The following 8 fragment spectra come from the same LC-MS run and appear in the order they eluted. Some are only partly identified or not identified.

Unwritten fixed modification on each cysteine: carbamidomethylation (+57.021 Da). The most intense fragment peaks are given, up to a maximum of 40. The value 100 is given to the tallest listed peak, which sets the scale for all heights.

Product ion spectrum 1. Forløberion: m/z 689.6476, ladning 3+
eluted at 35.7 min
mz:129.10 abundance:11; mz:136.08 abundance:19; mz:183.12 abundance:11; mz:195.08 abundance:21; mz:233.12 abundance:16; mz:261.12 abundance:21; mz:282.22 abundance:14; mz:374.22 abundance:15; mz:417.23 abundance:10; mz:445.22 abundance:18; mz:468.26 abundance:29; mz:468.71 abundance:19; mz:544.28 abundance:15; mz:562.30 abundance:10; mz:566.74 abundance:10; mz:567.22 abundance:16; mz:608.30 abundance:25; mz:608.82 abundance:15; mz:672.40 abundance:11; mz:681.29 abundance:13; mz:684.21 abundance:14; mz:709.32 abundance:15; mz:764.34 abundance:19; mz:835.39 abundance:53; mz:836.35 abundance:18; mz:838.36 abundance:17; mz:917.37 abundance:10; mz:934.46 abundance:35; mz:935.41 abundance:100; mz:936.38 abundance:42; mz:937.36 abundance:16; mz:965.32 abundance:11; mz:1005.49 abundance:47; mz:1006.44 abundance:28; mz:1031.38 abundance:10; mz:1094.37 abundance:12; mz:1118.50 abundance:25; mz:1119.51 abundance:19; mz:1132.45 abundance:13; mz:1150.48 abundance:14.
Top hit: GHYLNCTANTPEELYER
Certainty: 90%
Runners-up: none found
Precursor mass error: +2.2 ppm
Assignments: 136.08 -> imm(Y); 195.08 -> b2; 468.26 -> y7²⁺; 562.30 -> y4-H2O; 566.74 -> b10²⁺ or y9-H2O²⁺; 709.32 -> y5; 838.36 -> y6; 917.37 -> b8; 935.41 -> y7; 936.38 -> y7+i; 1005.49 -> y16²⁺; 1031.38 -> b9; 1132.45 -> b10; 1150.48 -> y9

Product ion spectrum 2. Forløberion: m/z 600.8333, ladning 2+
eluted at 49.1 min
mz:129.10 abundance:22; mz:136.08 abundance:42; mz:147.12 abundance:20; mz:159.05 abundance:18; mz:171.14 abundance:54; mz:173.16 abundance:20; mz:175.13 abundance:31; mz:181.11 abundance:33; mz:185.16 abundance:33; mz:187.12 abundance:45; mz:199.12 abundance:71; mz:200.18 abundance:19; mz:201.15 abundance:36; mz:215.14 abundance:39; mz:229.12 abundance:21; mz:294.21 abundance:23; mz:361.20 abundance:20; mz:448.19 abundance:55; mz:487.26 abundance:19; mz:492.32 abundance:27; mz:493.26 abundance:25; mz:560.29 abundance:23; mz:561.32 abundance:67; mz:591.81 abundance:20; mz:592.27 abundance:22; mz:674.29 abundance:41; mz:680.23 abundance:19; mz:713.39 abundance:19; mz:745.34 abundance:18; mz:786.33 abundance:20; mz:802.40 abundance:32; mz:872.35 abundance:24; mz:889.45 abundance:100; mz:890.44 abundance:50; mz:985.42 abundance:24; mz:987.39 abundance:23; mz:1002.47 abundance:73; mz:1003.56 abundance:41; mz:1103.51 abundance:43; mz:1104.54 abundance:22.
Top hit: PTISQLIGSER
Certainty: 99%
Runners-up: none found
Precursor mass error: +0.9 ppm
Assignments: 171.14 -> a2; 175.13 -> y1; 181.11 -> b2-H2O; 199.12 -> b2; 294.21 -> b3-H2O; 448.19 -> y4; 561.32 -> y5; 591.81 -> precursor-H2O²⁺; 674.29 -> y6; 802.40 -> y7; 872.35 -> y8-NH3; 889.45 -> y8; 890.44 -> y8+i; 985.42 -> y9-NH3; 1002.47 -> y9; 1003.56 -> y9+i; 1103.51 -> y10; 1104.54 -> y10+i

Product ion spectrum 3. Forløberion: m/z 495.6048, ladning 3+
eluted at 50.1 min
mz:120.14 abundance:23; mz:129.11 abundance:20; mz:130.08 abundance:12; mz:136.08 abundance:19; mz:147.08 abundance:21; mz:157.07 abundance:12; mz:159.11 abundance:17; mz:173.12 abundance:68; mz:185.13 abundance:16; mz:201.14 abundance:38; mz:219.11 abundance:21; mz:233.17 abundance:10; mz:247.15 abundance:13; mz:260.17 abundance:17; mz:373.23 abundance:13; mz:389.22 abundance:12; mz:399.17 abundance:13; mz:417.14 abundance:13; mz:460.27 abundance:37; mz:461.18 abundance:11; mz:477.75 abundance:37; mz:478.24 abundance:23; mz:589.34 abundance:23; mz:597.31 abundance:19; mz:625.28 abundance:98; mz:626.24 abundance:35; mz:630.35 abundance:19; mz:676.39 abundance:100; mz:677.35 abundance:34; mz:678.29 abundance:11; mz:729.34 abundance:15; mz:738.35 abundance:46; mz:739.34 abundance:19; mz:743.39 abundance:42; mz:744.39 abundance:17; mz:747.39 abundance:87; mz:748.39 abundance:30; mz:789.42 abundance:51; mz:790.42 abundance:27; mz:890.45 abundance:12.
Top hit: KYDAFLASESLIK
Certainty: 90%
Runners-up: KYDAFLASDTLIK (10%)
More than one peptide fits the precursor and some of the fragments.
Precursor mass error: +0.2 ppm
Assignments for the first candidate: 120.14 -> imm(F); 129.11 -> y1-H2O; 136.08 -> imm(Y); 147.08 -> y1; 260.17 -> y2; 373.23 -> y3; 389.22 -> b3-H2O; 460.27 -> y4; 478.24 -> b4; 589.34 -> y5; 597.31 -> y11²⁺ or a5; 625.28 -> b5; 626.24 -> b5+i; 676.39 -> y6; 677.35 -> y6+i; 738.35 -> b6; 739.34 -> b6+i; 747.39 -> y7; 748.39 -> y7+i

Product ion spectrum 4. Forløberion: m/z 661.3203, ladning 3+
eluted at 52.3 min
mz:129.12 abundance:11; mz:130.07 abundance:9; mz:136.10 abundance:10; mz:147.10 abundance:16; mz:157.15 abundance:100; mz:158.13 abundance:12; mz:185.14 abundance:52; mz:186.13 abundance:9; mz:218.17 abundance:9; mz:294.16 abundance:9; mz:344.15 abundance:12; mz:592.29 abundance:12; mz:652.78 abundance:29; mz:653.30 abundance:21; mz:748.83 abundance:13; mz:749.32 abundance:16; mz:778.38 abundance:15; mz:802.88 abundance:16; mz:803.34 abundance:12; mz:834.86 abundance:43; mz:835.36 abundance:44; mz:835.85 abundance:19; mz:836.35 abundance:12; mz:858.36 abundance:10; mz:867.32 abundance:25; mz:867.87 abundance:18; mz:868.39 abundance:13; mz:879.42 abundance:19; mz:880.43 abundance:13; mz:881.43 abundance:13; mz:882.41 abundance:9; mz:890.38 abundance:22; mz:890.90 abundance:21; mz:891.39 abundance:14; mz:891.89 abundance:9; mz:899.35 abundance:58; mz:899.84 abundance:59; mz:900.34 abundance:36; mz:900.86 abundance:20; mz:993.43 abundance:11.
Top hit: ALEGDSTWESKIEELM[Oxidation]K
Certainty: 90%
Runners-up: none found
Precursor mass error: +2.0 ppm
Assignments: 129.12 -> y1-H2O; 147.10 -> y1; 157.15 -> a2; 185.14 -> b2; 294.16 -> y2; 749.32 -> y12²⁺; 778.38 -> y6; 835.36 -> y14²⁺; 899.84 -> y15²⁺; 993.43 -> y8

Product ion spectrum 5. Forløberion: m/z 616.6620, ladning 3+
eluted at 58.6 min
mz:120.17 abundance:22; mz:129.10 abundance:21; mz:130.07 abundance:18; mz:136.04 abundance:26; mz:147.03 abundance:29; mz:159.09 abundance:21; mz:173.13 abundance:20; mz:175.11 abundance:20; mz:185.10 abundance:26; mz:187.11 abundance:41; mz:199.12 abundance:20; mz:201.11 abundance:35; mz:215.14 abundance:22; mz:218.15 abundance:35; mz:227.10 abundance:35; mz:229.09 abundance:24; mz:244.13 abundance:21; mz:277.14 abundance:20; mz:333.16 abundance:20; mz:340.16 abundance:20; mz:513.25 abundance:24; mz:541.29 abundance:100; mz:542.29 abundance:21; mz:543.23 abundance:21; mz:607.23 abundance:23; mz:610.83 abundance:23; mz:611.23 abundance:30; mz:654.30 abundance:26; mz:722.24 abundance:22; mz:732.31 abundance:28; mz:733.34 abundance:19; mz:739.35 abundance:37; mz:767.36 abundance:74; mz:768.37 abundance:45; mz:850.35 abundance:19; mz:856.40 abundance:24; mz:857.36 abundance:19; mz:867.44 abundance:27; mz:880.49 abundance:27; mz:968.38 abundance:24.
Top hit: unknown

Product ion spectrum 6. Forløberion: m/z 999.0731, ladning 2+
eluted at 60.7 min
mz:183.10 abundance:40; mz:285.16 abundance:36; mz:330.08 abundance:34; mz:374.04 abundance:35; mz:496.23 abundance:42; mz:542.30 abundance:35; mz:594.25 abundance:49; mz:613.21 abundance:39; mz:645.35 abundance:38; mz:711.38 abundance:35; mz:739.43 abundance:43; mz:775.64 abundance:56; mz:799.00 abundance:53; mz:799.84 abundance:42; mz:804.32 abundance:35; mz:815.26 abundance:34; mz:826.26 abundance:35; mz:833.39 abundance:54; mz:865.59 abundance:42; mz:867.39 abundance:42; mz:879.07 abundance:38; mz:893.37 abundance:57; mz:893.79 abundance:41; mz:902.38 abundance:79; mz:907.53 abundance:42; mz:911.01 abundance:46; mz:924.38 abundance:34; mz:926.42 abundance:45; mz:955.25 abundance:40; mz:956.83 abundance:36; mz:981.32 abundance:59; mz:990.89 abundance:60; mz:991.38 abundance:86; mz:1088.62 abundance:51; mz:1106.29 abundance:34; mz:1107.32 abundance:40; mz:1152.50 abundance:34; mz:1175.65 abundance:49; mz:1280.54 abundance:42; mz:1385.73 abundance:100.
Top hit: no peptide assigned

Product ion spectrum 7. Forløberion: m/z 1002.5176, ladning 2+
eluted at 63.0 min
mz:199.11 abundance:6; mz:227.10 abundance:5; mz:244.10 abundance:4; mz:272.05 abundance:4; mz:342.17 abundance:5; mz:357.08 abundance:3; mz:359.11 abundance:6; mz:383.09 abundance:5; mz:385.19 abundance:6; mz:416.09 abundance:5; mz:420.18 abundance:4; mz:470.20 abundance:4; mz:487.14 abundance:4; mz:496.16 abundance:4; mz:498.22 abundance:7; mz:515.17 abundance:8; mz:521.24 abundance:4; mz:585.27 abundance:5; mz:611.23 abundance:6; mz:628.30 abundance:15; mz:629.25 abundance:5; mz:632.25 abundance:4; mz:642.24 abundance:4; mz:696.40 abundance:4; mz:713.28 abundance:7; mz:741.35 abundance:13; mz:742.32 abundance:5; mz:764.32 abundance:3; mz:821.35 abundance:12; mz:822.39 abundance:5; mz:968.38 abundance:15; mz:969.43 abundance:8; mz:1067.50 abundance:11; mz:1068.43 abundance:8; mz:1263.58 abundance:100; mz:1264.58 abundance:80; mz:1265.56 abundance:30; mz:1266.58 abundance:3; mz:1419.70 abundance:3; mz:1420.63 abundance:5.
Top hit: LIDQDGVPVVFGGWTSASR
Certainty: 99%
Runners-up: none found
Precursor mass error: +4.7 ppm
Assignments: 199.11 -> a2; 227.10 -> b2; 244.10 -> y2-H2O; 342.17 -> b3; 420.18 -> y4; 470.20 -> b4; 521.24 -> y5; 585.27 -> b5; 632.25 -> y12²⁺; 642.24 -> b6; 713.28 -> a7; 741.35 -> b7; 742.32 -> b7+i; 764.32 -> y7; 821.35 -> y8 or b8-NH3; 968.38 -> y9; 969.43 -> y9+i; 1067.50 -> y10; 1068.43 -> y10+i; 1263.58 -> y12; 1264.58 -> y12+i; 1419.70 -> y14

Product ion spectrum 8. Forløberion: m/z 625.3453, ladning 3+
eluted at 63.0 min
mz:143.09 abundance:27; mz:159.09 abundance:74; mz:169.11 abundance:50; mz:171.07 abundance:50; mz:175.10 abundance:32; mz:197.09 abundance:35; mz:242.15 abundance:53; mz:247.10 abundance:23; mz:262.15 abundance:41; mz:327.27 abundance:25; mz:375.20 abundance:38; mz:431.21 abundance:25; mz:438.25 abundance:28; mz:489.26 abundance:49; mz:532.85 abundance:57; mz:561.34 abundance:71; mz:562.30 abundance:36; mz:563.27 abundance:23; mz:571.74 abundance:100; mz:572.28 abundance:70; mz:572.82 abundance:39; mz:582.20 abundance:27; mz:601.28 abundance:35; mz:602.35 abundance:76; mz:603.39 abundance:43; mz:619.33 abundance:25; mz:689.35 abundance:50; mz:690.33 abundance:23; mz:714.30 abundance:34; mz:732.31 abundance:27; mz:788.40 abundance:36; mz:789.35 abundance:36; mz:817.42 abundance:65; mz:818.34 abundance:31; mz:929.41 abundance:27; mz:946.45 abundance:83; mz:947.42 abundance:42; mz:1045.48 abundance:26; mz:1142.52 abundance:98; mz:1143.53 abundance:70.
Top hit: VAAIYTLPVEQQWISR
Certainty: 99%
Runners-up: none found
Precursor mass error: +2.3 ppm
Assignments: 143.09 -> a2; 159.09 -> imm(W); 171.07 -> b2; 175.10 -> y1; 242.15 -> b3; 262.15 -> y2; 327.27 -> a4; 375.20 -> y3; 561.34 -> y4; 571.74 -> y9²⁺; 601.28 -> b6-H2O; 619.33 -> b6; 689.35 -> y5; 690.33 -> y5+i; 732.31 -> b7; 817.42 -> y6; 818.34 -> y6+i; 929.41 -> y7-NH3; 946.45 -> y7; 947.42 -> y7+i; 1045.48 -> y8; 1142.52 -> y9; 1143.53 -> y9+i

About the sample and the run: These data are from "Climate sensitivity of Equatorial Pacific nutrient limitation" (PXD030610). The sample: organism: marine plankton community; material: filtered near-surface seawater particles. The proteins had been digested by trypsin. Mass spectrometer: Orbitrap Fusion. MS2 resolution: low (0.5 m/z tolerance).